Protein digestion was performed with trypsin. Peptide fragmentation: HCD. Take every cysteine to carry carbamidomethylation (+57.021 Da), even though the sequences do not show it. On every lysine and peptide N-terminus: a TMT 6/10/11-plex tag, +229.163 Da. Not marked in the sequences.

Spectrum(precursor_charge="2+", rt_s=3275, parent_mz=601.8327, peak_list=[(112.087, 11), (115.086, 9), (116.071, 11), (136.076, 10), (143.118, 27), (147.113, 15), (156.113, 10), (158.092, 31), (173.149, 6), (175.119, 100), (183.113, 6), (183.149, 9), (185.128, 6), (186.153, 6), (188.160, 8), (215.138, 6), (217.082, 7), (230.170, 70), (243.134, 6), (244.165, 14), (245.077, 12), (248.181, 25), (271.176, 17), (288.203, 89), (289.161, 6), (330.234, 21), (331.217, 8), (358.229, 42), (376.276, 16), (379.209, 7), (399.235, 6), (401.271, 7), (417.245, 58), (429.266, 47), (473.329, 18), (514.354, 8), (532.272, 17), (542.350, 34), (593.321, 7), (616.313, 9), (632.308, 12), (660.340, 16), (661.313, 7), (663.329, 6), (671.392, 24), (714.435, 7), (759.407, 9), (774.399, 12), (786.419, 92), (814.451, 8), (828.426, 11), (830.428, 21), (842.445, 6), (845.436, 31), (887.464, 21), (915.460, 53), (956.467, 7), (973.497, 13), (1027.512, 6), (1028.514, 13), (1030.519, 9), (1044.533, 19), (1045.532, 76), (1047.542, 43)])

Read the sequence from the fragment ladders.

For precursor m/z 601.8327 and charge 2+: neutral mass 1201.651 Da.

For the y series, read from the C-terminus and start from water plus a proton (19.018):
y1 175.119: +156.101 = R
y2 288.203: +113.084 = L/I
y3 417.245: +129.042 = E
y4 532.272: +115.027 = D
y5 661.313: +129.041 = E
y6 774.399: +113.086 = L/I
y7 845.436: +71.037 = A
Step from the last y ion to MH+: 357.22 = Q with the terminal +229.16

b ladder, read from the N-terminal end, beginning with a proton (1.007):
b1 358.229: +357.222 = Q with the terminal +229.16
b2 429.266: +71.037 = A
b3 542.350: +113.084 = L/I
b4 671.392: +129.042 = E
b5 786.419: +115.027 = D
b6 915.460: +129.041 = E
Step from the final b ion to the whole peptide (MH+ - H2O): 269.19 = possibly L/I + R

matched_peptide = QAIEDELR; calculated_mass = 1201.651 Da. These steps cannot tell L from I.

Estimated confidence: confident, 99%
Marked peaks: immonium R-NH3 at 112.087, y1-NH3 at 158.092, y1 at 175.119, int AI at 185.128, int IE-CO at 215.138, int ED-CO at 217.082, whole tag at 230.170, int IE at 243.134, int ED at 245.077, y2-NH3 at 271.176, y2 at 288.203, a1 at 330.234, b1 at 358.229, y3-H2O at 399.235, a2 at 401.271, y3 at 417.245, b2 at 429.266, a3 at 514.354, y4 at 532.272, b3 at 542.350, p-NH3²⁺ at 593.321, y5 at 661.313, b4 at 671.392, y6 at 774.399, b5 at 786.419, y7 at 845.436, a6 at 887.464, b6 at 915.460